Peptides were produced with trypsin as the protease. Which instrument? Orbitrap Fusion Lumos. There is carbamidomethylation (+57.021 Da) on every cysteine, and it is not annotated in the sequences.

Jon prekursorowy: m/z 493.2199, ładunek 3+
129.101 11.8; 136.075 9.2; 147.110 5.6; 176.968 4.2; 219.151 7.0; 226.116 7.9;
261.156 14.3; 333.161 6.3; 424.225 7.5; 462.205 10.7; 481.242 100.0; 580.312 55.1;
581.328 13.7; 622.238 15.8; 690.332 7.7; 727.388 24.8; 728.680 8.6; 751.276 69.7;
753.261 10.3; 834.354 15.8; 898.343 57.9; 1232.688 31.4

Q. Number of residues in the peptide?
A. A total of 12 residues.

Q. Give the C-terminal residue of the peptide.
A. K, that is, lysine.

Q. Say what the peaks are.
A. 129.101 = y1-H2O, 136.075 = Imm-Y, 147.110 = y1, 261.156 = y2, 333.161 = b3, 424.225 = y3, 462.205 = b4, 481.242 = y4, 580.312 = y5, 622.238 = b5, 727.388 = y6, 751.276 = b6, 834.354 = b7-CH4SO, 898.343 = b7

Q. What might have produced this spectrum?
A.
1) KGM(+15.99)ECEFVGYNK (confidence 0.99)

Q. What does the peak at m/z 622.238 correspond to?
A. m/z: 622.238 | Ion: b5 | Description: the first 5 residues (KGMEC), charge 1+

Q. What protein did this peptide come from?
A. Elongation factor Tu (EfTuM, Q86NS6), residues 310 to 321 (not unique: other genes encoding it, 1).

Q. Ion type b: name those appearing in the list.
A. b3, b4, b5, b6 and b7.